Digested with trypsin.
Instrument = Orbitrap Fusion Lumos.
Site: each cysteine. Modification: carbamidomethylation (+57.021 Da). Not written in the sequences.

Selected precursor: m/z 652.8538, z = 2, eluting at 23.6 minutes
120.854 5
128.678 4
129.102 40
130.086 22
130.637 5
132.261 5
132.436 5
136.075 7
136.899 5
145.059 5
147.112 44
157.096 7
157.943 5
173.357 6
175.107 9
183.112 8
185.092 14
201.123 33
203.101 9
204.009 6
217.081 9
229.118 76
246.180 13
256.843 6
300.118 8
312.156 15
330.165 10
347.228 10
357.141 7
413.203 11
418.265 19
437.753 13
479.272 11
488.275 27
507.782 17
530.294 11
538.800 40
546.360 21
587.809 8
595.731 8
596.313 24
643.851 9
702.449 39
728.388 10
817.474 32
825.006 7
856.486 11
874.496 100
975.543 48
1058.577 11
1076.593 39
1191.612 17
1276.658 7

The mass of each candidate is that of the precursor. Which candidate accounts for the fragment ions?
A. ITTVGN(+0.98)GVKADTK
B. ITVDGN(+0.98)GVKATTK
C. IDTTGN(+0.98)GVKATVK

C, sequence IDTTGN(+0.98)GVKATVK. Matched b and y ion counts: 3 for A, 3 for B and 17 for C.

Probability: 0.99
Peaks accounted for:
147.11 → y1
246.18 → y2
347.23 → y3
418.27 → y4
546.36 → y5
702.45 → y7
817.47 → y8
874.50 → y9
437.75 → y9 2+
975.54 → y10
488.28 → y10 2+
1076.59 → y11
538.80 → y11 2+
1191.61 → y12
596.31 → y12 2+
229.12 → b2
330.17 → b3
129.10 → y1-H2O
130.09 → y1-NH3
856.49 → y9-H2O
479.27 → y10-H2O 2+
1058.58 → y11-H2O
312.16 → b3-H2O
413.20 → b4-H2O
201.12 → a2
643.85 → p-H2O 2+
157.10 → internal-GV
175.11 → internal-TT-CO
185.09 → internal-TT-H2O
203.10 → internal-TT
217.08 → internal-DT